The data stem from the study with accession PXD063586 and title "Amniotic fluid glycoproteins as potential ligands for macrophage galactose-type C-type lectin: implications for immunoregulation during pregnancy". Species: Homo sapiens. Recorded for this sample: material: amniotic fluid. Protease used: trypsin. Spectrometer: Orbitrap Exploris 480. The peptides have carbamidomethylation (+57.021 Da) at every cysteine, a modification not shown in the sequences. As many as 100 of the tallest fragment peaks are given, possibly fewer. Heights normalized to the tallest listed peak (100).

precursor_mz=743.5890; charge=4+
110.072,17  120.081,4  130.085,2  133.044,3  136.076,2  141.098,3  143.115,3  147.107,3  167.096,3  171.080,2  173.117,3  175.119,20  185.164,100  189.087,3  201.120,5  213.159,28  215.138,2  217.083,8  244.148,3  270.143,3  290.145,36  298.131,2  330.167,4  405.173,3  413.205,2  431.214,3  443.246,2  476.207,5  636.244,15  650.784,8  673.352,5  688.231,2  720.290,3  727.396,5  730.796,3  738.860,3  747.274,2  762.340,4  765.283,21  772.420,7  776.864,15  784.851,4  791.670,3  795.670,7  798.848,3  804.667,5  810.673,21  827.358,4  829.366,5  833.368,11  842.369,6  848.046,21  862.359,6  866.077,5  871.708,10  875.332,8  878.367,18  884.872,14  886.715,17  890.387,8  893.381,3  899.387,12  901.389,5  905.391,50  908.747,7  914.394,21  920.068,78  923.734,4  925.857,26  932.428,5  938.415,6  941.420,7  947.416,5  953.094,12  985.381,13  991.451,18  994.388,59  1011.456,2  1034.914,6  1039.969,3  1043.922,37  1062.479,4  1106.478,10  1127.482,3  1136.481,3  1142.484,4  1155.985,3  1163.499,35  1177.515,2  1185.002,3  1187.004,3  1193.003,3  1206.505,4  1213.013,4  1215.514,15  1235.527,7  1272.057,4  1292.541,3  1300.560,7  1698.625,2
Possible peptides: {"LVTDLTK(glut)VHTECCHGDLLECADDR": "strong"}
PTMs: glutarylation on K7 | Mass error: +3.7 ppm | Intensity explained: 56% | Cleavages seen: 20 of 23 | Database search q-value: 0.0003 | Observed mass: 2970.327 Da
Fragment annotation: [(110.07, "imm. H"), (133.04, "imm. C(cam)"), (175.12, "y1"), (185.16, "a2"), (189.09, "int TD-CO"), (213.16, "b2"), (215.14, "int LT"), (217.08, "int TD"), (290.15, "y2"), (330.17, "int TDL"), (405.17, "y3"), (431.21, "int TDLT"), (443.25, "b7²⁺"), (476.21, "y4"), (636.24, "y5"), (650.78, "y11²⁺"), (730.80, "y12²⁺"), (747.27, "y6-H2O"), (765.28, "y6"), (810.67, "y19³⁺"), (875.33, "y14²⁺"), (878.37, "y7"), (886.72, "y21³⁺"), (925.86, "y15²⁺"), (985.38, "y16-H2O²⁺"), (991.45, "y8"), (994.39, "y16²⁺"), (1034.91, "y17-H2O²⁺"), (1043.92, "y17²⁺"), (1106.48, "y9"), (1155.99, "y18-H2O²⁺"), (1163.50, "y10"), (1206.51, "y19-H2O²⁺"), (1215.51, "y19²⁺"), (1272.06, "y20²⁺"), (1300.56, "y11")]